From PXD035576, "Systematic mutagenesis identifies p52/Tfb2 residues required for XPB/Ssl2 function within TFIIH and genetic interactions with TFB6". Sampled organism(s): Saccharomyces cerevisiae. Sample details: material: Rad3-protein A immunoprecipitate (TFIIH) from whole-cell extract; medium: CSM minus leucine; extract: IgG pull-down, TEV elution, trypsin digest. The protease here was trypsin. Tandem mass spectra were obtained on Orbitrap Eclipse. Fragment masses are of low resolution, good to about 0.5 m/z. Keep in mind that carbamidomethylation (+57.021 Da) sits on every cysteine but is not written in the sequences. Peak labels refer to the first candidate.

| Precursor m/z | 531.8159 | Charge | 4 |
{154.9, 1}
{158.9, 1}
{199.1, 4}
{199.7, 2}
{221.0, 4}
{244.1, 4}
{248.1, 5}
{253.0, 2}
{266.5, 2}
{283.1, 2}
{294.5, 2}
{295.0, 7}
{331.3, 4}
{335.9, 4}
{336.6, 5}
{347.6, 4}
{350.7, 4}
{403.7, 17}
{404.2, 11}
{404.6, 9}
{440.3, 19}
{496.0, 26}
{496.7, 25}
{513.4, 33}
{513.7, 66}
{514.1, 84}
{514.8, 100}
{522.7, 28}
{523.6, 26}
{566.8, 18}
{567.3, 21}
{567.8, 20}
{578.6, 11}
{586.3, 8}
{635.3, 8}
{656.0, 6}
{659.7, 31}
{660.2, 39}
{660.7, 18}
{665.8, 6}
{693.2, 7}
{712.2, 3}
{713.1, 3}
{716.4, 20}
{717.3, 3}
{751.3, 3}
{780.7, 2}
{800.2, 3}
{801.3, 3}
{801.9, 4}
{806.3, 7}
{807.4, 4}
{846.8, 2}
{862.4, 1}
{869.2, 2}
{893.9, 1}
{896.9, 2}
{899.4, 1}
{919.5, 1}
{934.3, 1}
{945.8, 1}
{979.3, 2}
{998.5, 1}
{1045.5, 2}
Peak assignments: 336.6 -> y5++, 567.3 -> y9++, 660.2 -> y10++, 440.3 -> y10+++, 716.4 -> y11++, 801.3 -> y13++, 693.2 -> b7+, 806.3 -> b8+, 403.7 -> b8++, 496.7 -> b9++, 578.6 -> b10++, 295.0 -> a3+, 158.9 -> imm(W), 807.4 -> b8+ M+1
Top hit: GKHSIGLIWYLLAREVLR (very strong)
Modified residues: none
Share of listed intensity explained: 24%
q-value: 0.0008
Precursor neutral mass: 2123.234 Da
Residues whose order the peaks leave open: G1-I5, G6-L7, L11-A13, R14-R18